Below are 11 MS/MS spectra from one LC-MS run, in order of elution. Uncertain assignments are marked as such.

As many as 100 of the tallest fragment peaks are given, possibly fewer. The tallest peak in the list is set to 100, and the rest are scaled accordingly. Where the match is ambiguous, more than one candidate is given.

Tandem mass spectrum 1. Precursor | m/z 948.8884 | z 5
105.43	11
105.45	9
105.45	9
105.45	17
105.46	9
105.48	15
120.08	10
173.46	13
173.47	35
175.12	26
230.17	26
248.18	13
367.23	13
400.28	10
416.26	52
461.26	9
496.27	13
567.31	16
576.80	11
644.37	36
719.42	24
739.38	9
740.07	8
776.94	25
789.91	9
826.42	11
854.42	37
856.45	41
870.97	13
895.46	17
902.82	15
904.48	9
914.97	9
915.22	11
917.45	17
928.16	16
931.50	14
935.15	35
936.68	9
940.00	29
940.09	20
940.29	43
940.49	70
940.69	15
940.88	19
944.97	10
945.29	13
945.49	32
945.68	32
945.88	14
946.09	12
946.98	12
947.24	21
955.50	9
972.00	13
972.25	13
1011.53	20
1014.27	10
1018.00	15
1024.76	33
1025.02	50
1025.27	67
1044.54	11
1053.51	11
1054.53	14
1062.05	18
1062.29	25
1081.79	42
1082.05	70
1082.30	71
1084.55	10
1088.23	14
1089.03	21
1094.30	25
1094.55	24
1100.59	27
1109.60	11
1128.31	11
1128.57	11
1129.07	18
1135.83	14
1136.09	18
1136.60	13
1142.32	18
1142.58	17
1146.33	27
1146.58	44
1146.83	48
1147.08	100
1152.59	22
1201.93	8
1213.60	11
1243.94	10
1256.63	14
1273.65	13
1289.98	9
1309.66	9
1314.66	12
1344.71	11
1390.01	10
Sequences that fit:
#1 (tmt)-HEAPTRPTQTETEPTEAAFQAPTRPRPVTVEEVPDIDLQR as its M+1 isotope (highly likely)
Modifications: a TMT 6/10/11-plex tag on the N-terminus
Bond coverage: 17 of 39
Observed mass: 4739.406 Da (M+1 peak)
Interpreted peaks: y1 at 175.12 | y3 at 416.26 | y5 at 644.37 | y7 at 856.45 | y9 at 1084.55 | y10 at 1213.60 | y25+++ at 945.49 | y27+++ at 1011.53 | y29+++ at 1088.23 | y34+++ at 1273.65 | b1 at 367.23 | b2 at 496.27 | b3 at 567.31 | b6++ at 461.26 | b11++ at 739.38 | b12++ at 789.91 | b13++ at 854.42 | b16++ at 1018.00 | b17++ at 1053.51 | b18++ at 1089.03 | y19-NH3++ at 1100.59 | y24-NH3++ at 1344.71 | b6-NH3 at 904.48 | b15-NH3++ at 944.97 | parent-NH3^5 at 945.29 | F immonium at 120.08 | whole tag at 230.17

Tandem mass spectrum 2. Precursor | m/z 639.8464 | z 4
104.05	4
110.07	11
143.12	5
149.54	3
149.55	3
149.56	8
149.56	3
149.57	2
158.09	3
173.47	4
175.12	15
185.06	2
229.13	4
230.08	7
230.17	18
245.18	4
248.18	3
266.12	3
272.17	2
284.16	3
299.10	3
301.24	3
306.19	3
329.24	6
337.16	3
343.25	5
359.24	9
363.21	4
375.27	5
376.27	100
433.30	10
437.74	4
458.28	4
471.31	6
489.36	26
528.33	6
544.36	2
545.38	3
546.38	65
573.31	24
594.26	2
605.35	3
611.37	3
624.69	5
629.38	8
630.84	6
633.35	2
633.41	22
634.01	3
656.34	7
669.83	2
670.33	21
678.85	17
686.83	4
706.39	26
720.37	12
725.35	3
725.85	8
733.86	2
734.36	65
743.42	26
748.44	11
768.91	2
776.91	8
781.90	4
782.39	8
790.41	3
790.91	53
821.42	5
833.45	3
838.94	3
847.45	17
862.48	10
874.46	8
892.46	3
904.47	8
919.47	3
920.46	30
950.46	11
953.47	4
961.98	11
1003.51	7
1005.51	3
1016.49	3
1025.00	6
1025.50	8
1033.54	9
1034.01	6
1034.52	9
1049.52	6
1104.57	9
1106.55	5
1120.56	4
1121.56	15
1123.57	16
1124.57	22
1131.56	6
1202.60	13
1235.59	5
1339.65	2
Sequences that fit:
#1 (tmt)-LQGTNMEQAHQLINDSGLK(tmt) as its M+1 isotope (almost certain)
Modifications: a TMT 6/10/11-plex tag on the N-terminus and a TMT 6/10/11-plex tag on K19
Bond coverage: 18 of 18
Observed mass: 2555.356 Da (M+1 peak)
Interpreted peaks: y1 at 376.27 | y2 at 489.36 | y2++ at 245.18 | y3 at 546.38 | y4 at 633.41 | y5 at 748.44 | y6 at 862.48 | b1 at 343.25 | b2 at 471.31 | b3 at 528.33 | b4 at 629.38 | b5 at 743.42 | b6 at 874.46 | b7 at 1003.51 | b8 at 1131.56 | b9 at 1202.60 | b10 at 1339.65 | b10++ at 670.33 | b11++ at 734.36 | b12++ at 790.91 | b13++ at 847.45 | b14++ at 904.47 | b15++ at 961.98 | b17++ at 1034.01 | y17-NH3++ at 1034.52 | b4-H2O at 611.37 | b11-H2O++ at 725.35 | b11-NH3++ at 725.85 | b12-H2O++ at 781.90 | b12-NH3++ at 782.39 | b13-NH3++ at 838.94 | b15-NH3++ at 953.47 | b17-H2O++ at 1025.00 | b17-NH3++ at 1025.50 | int. ND at 230.08 | int. HQ at 266.12 | int. QAH at 337.16 | M immonium at 104.05 | H immonium at 110.07 | whole tag at 230.17

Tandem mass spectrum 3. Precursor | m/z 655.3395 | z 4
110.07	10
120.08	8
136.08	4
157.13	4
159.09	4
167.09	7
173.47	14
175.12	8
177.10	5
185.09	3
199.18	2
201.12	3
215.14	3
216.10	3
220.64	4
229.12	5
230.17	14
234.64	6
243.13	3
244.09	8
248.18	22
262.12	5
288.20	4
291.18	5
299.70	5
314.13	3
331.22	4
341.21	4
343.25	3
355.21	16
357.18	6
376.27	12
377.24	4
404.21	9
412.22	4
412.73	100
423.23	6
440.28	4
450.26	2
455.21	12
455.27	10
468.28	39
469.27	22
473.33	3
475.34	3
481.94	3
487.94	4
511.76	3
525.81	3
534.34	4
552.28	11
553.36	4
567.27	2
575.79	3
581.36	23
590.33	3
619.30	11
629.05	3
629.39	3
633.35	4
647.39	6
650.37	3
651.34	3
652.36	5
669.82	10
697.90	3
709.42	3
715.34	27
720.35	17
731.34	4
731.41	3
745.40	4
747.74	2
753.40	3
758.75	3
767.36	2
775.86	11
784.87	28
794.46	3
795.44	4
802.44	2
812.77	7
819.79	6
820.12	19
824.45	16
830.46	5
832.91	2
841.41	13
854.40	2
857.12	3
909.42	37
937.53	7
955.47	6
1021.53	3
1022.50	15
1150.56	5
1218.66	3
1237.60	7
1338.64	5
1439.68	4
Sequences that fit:
#1 (tmt)-THLQDLIETTSQIH(cam)YETFR (highly likely)
Modifications: a TMT 6/10/11-plex tag on the N-terminus and carbamidomethylation on H14
Bond coverage: 17 of 18
Observed mass: 2617.329 Da
Interpreted peaks: y1 at 175.12 | y3 at 423.23 | y4 at 552.28 | y5 at 715.34 | y6 at 909.42 | y6++ at 455.21 | y7 at 1022.50 | y7++ at 511.76 | y8 at 1150.56 | y8++ at 575.79 | y9 at 1237.60 | y9++ at 619.30 | y10 at 1338.64 | y10++ at 669.82 | y11 at 1439.68 | y11++ at 720.35 | y12++ at 784.87 | y13++ at 841.41 | y15++ at 955.47 | b1 at 331.22 | b2 at 468.28 | b2++ at 234.64 | b3 at 581.36 | b3++ at 291.18 | b4 at 709.42 | b4++ at 355.21 | b5 at 824.45 | b5++ at 412.73 | b6 at 937.53 | b6++ at 469.27 | b7++ at 525.81 | b8++ at 590.33 | y8-NH3++ at 567.27 | y12-H2O++ at 775.86 | y13-NH3++ at 832.91 | b2-H2O at 450.26 | b5-NH3++ at 404.21 | a2 at 440.28 | a3 at 553.36 | int. DL-CO at 201.12 | int. IE-CO at 215.14 | int. SQ at 216.10 | int. DL at 229.12 | int. IE at 243.13 | int. QD at 244.09 | int. LQD at 357.18 | H immonium at 110.07 | F immonium at 120.08 | Y immonium at 136.08 | whole tag at 230.17

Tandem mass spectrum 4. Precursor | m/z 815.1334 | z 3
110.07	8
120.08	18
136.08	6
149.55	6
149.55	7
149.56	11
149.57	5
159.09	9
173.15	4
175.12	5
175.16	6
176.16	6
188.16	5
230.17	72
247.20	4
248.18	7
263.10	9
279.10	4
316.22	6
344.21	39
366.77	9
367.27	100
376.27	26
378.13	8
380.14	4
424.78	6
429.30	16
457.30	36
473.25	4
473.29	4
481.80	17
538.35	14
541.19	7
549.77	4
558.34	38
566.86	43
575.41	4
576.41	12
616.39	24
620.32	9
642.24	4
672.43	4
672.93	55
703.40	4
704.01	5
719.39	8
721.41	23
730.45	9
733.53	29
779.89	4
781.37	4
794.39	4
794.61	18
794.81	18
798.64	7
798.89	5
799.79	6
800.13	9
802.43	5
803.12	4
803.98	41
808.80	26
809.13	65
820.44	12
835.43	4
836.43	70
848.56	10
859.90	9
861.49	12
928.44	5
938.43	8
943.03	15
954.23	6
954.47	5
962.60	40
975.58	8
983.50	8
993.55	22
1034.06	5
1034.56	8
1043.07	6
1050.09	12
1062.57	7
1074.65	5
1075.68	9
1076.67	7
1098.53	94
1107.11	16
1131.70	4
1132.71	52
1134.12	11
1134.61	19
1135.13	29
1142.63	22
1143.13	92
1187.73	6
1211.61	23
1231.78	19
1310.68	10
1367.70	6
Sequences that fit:
#1 (tmt)-NLTYDFDIVGINDK(tmt)K(tmt) as its M+1 isotope (almost certain)
Modifications: a TMT 6/10/11-plex tag on the N-terminus, a TMT 6/10/11-plex tag on K14 and a TMT 6/10/11-plex tag on K15
Bond coverage: 14 of 14
Observed mass: 2442.378 Da (M+1 peak)
Interpreted peaks: y1 at 376.27 | y2 at 733.53 | y2++ at 367.27 | y3 at 848.56 | y3++ at 424.78 | y4 at 962.60 | y4++ at 481.80 | y5 at 1075.68 | y5++ at 538.35 | y6 at 1132.71 | y6++ at 566.86 | y7 at 1231.78 | y7++ at 616.39 | y8++ at 672.93 | y9++ at 730.45 | y10++ at 803.98 | y11++ at 861.49 | y12++ at 943.03 | y13++ at 993.55 | y14++ at 1050.09 | b1 at 344.21 | b2 at 457.30 | b3 at 558.34 | b4 at 721.41 | b5 at 836.43 | b6 at 983.50 | b7 at 1098.53 | b8 at 1211.61 | b9 at 1310.68 | b10 at 1367.70 | b14++ at 1034.06 | y4-NH3++ at 473.29 | b4-H2O at 703.40 | a1 at 316.22 | a2 at 429.30 | parent-H2O+++ at 808.80 | parent-NH3+++ at 809.13 | int. DF at 263.10 | int. YD at 279.10 | int. DFD at 378.13 | int. TYD at 380.14 | int. YDFD at 541.19 | F immonium at 120.08 | Y immonium at 136.08 | whole tag at 230.17 | b14++ isotope at 1034.56

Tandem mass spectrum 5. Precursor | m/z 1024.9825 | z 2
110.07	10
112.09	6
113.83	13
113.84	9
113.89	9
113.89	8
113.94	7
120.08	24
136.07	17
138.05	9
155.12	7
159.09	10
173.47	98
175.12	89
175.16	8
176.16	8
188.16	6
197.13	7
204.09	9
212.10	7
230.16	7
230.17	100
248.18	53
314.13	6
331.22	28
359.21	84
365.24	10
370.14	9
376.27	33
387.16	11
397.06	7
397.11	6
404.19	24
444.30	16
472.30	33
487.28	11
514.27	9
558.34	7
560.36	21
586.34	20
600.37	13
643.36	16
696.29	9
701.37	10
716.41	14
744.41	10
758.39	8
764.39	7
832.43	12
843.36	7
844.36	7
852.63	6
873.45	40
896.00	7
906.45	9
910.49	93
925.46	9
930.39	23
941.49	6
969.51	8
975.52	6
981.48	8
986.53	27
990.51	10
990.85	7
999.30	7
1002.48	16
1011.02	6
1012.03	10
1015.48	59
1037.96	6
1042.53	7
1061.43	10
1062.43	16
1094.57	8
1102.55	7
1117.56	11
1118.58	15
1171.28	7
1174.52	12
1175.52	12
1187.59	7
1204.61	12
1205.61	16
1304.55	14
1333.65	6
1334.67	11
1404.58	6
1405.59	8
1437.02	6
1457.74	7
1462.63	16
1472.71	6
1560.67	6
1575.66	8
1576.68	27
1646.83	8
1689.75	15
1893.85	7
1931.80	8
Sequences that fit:
#1 (tmt)-EINGTELMSFYENDR as its M+2 isotope (almost certain)
Modifications: a TMT 6/10/11-plex tag on the N-terminus
Bond coverage: 12 of 14
Observed mass: 2047.950 Da (M+2 peak)
Interpreted peaks: y1 at 175.12 | y3 at 404.19 | y5 at 696.29 | y6 at 843.36 | y7 at 930.39 | y8 at 1061.43 | y9 at 1174.52 | y11 at 1404.58 | y13 at 1575.66 | b1 at 359.21 | b2 at 472.30 | b3 at 586.34 | b4 at 643.36 | b5 at 744.41 | b6 at 873.45 | b7 at 986.53 | b8 at 1117.56 | b9 at 1204.61 | y3-NH3 at 387.16 | b7-NH3 at 969.51 | b9-NH3 at 1187.59 | b10-H2O at 1333.65 | a1 at 331.22 | a2 at 444.30 | a3 at 558.34 | a5 at 716.41 | parent-NH3++ at 1015.48 | R-NH3 immonium at 112.09 | F immonium at 120.08 | Y immonium at 136.07 | whole tag at 230.17 | y6 isotope at 844.36 | y8 isotope at 1062.43 | y9 isotope at 1175.52 | b9 isotope at 1205.61 | b10-H2O isotope at 1334.67 | y11 isotope at 1405.59

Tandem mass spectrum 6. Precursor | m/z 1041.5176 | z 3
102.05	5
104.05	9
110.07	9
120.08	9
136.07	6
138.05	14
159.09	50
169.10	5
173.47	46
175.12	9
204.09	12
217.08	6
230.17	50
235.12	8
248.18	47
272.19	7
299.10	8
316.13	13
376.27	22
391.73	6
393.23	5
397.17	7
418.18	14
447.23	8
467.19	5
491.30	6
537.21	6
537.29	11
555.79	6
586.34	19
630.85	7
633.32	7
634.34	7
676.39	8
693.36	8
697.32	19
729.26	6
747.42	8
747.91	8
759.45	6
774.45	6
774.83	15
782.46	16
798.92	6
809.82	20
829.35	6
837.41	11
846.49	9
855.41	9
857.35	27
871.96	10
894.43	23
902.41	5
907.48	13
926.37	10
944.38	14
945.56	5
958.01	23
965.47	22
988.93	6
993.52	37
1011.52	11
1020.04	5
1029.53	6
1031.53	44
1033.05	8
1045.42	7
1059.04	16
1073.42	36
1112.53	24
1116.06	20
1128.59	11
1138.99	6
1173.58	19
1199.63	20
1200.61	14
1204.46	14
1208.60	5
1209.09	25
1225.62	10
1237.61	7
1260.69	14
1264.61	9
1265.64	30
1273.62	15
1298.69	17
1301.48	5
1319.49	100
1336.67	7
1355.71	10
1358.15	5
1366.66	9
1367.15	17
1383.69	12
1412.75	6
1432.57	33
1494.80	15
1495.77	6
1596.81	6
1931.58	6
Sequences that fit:
#1 (tmt)-GPTTPVC(cam)SVAVGGPNN(deam)GTLFAGC(cam)WDK(tmt) as its M+1 isotope (more likely than not)
#2 (tmt)-GPTTPVC(cam)SVAVGGPN(deam)NGTLFAGC(cam)WDK(tmt) as its M+1 isotope (less likely)
Observed mass: 3121.531 Da (M+1 peak)
Interpreted peaks, taking the likeliest candidate: y1 at 376.27 | y2 at 491.30 | y4 at 837.41 | y5 at 894.43 | y6 at 965.47 | y7 at 1112.53 | y8 at 1225.62 | y10 at 1383.69 | y13++ at 855.41 | b4 at 586.34 | b6 at 782.46 | b8 at 1029.53 | b9 at 1128.59 | b10 at 1199.63 | b11 at 1298.69 | b12 at 1355.71 | b13 at 1412.75 | y8-NH3 at 1208.60 | y10-NH3 at 1366.66 | b8-H2O at 1011.52 | F immonium at 120.08 | W immonium at 159.09 | whole tag at 230.17

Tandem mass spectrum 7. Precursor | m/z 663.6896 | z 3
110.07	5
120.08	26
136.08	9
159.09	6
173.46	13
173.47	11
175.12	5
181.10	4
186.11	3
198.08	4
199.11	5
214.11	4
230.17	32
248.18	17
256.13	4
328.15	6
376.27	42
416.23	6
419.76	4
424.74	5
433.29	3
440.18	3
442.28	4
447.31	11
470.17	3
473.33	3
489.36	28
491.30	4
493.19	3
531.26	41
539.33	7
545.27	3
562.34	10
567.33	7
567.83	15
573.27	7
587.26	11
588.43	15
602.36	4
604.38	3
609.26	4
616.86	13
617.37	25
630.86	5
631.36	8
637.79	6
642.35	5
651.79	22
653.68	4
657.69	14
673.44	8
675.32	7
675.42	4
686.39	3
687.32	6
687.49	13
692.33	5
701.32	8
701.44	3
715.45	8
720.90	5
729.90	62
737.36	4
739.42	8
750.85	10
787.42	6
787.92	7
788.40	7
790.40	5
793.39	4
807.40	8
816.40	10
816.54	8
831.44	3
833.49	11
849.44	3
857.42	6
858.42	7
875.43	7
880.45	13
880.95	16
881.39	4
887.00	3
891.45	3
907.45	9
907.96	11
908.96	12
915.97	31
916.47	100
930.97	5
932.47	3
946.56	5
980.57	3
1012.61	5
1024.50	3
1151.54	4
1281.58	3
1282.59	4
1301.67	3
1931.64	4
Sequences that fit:
#1 (tmt)-GEDSGLSFEEVVLK(tmt) with a sodium ion in place of a proton (+21.982 Da) (unlocalised) (highly likely)
Observed mass: 1988.047 Da
Interpreted peaks: y1 at 376.27 | y2 at 489.36 | y3 at 588.43 | y4 at 687.49 | y5 at 816.54 | y10++ at 686.39 | y11++ at 729.90 | y12++ at 787.42 | b2 at 416.23 | b3 at 531.26 | b5 at 675.32 | b6 at 788.40 | b7 at 875.43 | y11-H2O++ at 720.90 | b7-H2O at 857.42 | parent-H2O+++ at 657.69 | F immonium at 120.08 | whole tag at 230.17

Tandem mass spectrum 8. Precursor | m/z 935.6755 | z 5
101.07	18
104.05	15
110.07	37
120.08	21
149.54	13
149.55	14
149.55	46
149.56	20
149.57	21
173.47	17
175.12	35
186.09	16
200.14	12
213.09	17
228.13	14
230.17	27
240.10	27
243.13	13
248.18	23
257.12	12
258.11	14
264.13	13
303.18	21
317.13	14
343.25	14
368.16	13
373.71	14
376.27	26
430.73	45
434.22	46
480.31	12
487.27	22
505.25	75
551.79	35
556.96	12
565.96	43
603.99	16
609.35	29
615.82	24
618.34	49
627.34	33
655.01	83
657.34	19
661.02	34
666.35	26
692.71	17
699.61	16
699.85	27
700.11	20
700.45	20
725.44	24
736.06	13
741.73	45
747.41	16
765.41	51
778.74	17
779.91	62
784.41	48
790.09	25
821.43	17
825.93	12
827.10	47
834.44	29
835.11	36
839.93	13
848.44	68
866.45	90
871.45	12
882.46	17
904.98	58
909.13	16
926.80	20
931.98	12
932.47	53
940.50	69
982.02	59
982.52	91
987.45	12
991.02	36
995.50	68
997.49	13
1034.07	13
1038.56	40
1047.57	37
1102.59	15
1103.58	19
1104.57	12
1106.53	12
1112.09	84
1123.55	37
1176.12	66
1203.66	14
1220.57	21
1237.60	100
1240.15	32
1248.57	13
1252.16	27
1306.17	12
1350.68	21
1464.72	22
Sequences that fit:
#1 (tmt)-IHEHNLEQTLNHIATIEQQMNAIETANINQETFLAMQR as its M+1 isotope (highly likely)
Modifications: a TMT 6/10/11-plex tag on the N-terminus
Bond coverage: 31 of 37
Observed mass: 4673.341 Da (M+1 peak)
Interpreted peaks: y1 at 175.12 | y2 at 303.18 | y3 at 434.22 | y4 at 505.25 | y5 at 618.34 | y6 at 765.41 | y7 at 866.45 | y8 at 995.50 | y9 at 1123.55 | y10 at 1237.60 | y11 at 1350.68 | y12 at 1464.72 | b1 at 343.25 | b2 at 480.31 | b3 at 609.35 | b4++ at 373.71 | b5++ at 430.73 | b6++ at 487.27 | b7 at 1102.59 | b7++ at 551.79 | b8++ at 615.82 | b9++ at 666.35 | b11++ at 779.91 | b12++ at 848.44 | b12+++ at 565.96 | b13++ at 904.98 | b14++ at 940.50 | b14+++ at 627.34 | b15++ at 991.02 | b15+++ at 661.02 | b16++ at 1047.57 | b17++ at 1112.09 | b17+++ at 741.73 | b18++ at 1176.12 | b18+++ at 784.41 | b19++ at 1240.15 | b19+++ at 827.10 | b22+++ at 932.47 | y9-NH3 at 1106.53 | y10-NH3 at 1220.57 | b9-H2O++ at 657.34 | b12-NH3++ at 839.93 | b14-NH3++ at 931.98 | b15-H2O++ at 982.02 | b16-H2O++ at 1038.56 | b17-NH3++ at 1103.58 | int. NA at 186.09 | int. NL-CO at 200.14 | int. NL at 228.13 | int. EQ-H2O at 240.10 | int. LE at 243.13 | int. QQ at 257.12 | int. EQ at 258.11 | int. MNA at 317.13 | Q immonium at 101.07 | M immonium at 104.05 | H immonium at 110.07 | F immonium at 120.08 | whole tag at 230.17 | b15-H2O++ isotope at 982.52

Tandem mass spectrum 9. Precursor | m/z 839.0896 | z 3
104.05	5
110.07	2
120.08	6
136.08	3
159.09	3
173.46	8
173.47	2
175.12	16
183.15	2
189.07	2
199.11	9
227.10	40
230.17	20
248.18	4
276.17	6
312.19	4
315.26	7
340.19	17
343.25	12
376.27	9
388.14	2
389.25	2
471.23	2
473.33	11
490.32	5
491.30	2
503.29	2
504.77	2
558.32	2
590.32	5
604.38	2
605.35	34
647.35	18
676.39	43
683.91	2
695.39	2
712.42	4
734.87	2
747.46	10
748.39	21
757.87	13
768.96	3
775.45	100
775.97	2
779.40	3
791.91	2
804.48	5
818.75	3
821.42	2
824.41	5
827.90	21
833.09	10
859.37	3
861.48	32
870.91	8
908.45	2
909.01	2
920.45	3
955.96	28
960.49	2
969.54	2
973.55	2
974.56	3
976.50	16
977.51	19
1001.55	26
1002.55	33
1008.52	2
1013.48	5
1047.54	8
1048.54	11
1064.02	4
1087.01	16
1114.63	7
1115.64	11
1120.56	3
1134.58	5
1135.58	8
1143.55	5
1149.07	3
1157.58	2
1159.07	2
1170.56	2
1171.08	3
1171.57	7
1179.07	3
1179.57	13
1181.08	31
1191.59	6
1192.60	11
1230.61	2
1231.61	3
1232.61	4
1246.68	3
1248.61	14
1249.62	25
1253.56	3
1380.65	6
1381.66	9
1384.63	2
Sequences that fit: unidentified
Observed mass: 2514.247 Da

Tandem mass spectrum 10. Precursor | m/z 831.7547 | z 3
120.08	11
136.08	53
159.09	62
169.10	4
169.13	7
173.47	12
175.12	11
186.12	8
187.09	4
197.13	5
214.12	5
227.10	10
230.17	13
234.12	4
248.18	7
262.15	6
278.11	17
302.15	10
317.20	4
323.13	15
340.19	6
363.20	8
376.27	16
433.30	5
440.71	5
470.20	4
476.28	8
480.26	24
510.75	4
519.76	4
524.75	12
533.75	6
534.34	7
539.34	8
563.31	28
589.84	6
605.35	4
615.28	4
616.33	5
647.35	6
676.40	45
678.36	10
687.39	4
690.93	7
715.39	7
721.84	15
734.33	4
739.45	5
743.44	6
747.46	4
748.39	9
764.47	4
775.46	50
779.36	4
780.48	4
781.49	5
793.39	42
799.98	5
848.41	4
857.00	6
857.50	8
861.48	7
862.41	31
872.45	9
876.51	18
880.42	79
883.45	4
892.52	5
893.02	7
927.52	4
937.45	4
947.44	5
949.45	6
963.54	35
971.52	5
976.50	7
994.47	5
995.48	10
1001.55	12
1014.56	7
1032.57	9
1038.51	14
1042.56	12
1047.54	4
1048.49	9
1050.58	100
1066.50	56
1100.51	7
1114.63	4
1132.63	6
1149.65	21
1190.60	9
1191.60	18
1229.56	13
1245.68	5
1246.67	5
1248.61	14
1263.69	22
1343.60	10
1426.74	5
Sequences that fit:
#1 (tmt)-SYPTDSWYNVSSTVLSLTSR as its M+1 isotope (almost certain)
Modifications: a TMT 6/10/11-plex tag on the N-terminus
Bond coverage: 18 of 19
Observed mass: 2492.242 Da (M+1 peak)
Interpreted peaks: y1 at 175.12 | y2 at 262.15 | y3 at 363.20 | y4 at 476.28 | y5 at 563.31 | y6 at 676.40 | y7 at 775.46 | y8 at 876.51 | y9 at 963.54 | y10 at 1050.58 | y11 at 1149.65 | y12 at 1263.69 | y13 at 1426.74 | b1 at 317.20 | b2 at 480.26 | b4 at 678.36 | b5 at 793.39 | b6 at 880.42 | b7 at 1066.50 | b8 at 1229.56 | b9 at 1343.60 | y10-H2O at 1032.57 | y11-NH3 at 1132.63 | y12-H2O at 1245.68 | y12-NH3 at 1246.67 | b6-H2O at 862.41 | b7-H2O at 1048.49 | a7 at 1038.51 | int. NV-CO at 186.12 | int. NV at 214.12 | int. YN at 278.11 | Y immonium at 136.08 | W immonium at 159.09 | whole tag at 230.17

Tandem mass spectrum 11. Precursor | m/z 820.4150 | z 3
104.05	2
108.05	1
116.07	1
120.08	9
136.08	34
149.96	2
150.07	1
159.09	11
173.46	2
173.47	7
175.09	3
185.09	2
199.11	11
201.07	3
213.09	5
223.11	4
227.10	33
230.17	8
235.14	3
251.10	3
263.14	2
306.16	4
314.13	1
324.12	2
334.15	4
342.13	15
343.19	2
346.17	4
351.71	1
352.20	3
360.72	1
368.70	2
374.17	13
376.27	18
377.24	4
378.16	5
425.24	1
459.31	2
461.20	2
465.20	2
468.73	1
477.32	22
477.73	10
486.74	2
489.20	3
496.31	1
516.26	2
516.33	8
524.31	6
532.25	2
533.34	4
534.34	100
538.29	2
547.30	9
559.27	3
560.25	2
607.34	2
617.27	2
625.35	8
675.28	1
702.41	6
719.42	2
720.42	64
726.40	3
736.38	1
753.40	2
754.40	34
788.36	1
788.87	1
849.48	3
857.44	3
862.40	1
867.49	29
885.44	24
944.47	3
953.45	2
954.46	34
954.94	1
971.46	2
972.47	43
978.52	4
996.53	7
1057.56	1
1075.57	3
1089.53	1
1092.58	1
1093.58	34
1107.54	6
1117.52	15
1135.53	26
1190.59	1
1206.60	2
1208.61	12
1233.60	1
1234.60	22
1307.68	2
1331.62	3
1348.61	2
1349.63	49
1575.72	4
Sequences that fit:
#1 (tmt)-FFTEMSYVDP(ox)EFWGTK(tmt) as its M+1 isotope (highly likely)
Modifications: a TMT 6/10/11-plex tag on the N-terminus, oxidation on P10 and a TMT 6/10/11-plex tag on K16
Bond coverage: 15 of 15
Observed mass: 2458.223 Da (M+1 peak)
Interpreted peaks: y1 at 376.27 | y2 at 477.32 | y3 at 534.34 | y4 at 720.42 | y4++ at 360.72 | y5 at 867.49 | y6 at 996.53 | b1 at 377.24 | b2 at 524.31 | b3 at 625.35 | b4 at 754.40 | b5 at 885.44 | b6 at 972.47 | b7 at 1135.53 | b8 at 1234.60 | b9 at 1349.63 | y2-H2O at 459.31 | y3-H2O at 516.33 | y4-H2O at 702.41 | y4-H2O++ at 351.71 | y4-NH3++ at 352.20 | y5-H2O at 849.48 | y5-H2O++ at 425.24 | y6-H2O at 978.52 | y8-H2O at 1206.60 | b3-H2O at 607.34 | b4-H2O at 736.38 | b6-H2O at 954.46 | b7-H2O at 1117.52 | b9-H2O at 1331.62 | a2 at 496.31 | a4 at 726.40 | a5 at 857.44 | a6 at 944.47 | a7 at 1107.54 | int. SY-CO at 223.11 | int. YV-CO at 235.14 | int. SY at 251.10 | int. YV at 263.14 | int. FW-CO at 306.16 | int. FW at 334.15 | int. FTE at 378.16 | int. SYVD at 465.20 | M immonium at 104.05 | F immonium at 120.08 | Y immonium at 136.08 | W immonium at 159.09 | whole tag at 230.17

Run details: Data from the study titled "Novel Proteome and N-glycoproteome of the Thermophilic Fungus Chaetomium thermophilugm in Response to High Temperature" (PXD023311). The material is from Thermochaetoides thermophila. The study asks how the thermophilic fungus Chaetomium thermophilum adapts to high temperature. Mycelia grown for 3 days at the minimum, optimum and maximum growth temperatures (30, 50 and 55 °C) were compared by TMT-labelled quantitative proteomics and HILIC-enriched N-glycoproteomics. Conditions of this sample: strain: CGMCC 3.17990; material: mycelium; medium: CCM medium; time: 3 days growth; temperature: 30, 50 and 55 °C mixed in one TMT set; fraction: 8. Enzyme used for proteolysis: trypsin. The instrument in this experiment was Q Exactive Plus; ions were fragmented by HCD.